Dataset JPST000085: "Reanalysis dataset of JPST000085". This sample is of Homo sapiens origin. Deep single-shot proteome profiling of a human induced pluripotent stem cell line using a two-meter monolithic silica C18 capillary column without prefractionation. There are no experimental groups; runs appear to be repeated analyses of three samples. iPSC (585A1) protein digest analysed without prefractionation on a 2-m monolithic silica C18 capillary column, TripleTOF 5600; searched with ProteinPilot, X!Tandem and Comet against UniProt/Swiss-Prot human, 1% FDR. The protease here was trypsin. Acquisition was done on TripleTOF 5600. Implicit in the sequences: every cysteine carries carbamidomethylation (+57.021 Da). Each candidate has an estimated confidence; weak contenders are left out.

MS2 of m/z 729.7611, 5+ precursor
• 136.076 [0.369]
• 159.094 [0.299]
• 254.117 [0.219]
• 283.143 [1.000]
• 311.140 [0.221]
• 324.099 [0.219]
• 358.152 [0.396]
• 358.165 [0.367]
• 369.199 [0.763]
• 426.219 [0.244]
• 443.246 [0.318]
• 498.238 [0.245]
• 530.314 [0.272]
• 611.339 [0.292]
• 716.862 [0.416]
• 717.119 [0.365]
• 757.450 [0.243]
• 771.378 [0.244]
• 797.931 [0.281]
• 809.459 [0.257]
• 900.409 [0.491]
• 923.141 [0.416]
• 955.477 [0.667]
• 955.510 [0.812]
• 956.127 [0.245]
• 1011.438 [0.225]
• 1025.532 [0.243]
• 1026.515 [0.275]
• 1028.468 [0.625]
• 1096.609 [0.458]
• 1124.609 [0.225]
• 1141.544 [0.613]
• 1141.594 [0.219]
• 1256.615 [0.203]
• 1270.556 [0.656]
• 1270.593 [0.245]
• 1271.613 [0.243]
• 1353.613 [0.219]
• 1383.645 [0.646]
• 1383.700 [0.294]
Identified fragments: 136.076 Imm-Y, 159.094 Imm-W, 283.143 a2, 311.140 b2, 358.152 int. WGN, 369.199 y3, 498.238 y4, 900.409 y7, 923.141 y24+++, 955.477 y25+++, 1011.438 y8-NH3, 1028.468 y8, 1141.544 y9, 1270.593 y10, 1383.645 y11
First choice: YFWGNLPGMNRPLASTVNDKLELQECLEHGR
Estimated probability: 0.90
Modifications: only the fixed ones | Calculated mass: 3643.7664 Da | Mass error: +0.7 ppm | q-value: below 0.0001 | Protein: DNA (cytosine-5)-methyltransferase 3A (DNMT3A, Q9Y6K1) | Protein positions: 793-823 | Protein's organism: Homo sapiens | Order not fixed by the main ion series: Y1-F2, W3-L6, G8-K20, E25-L27, H29-R31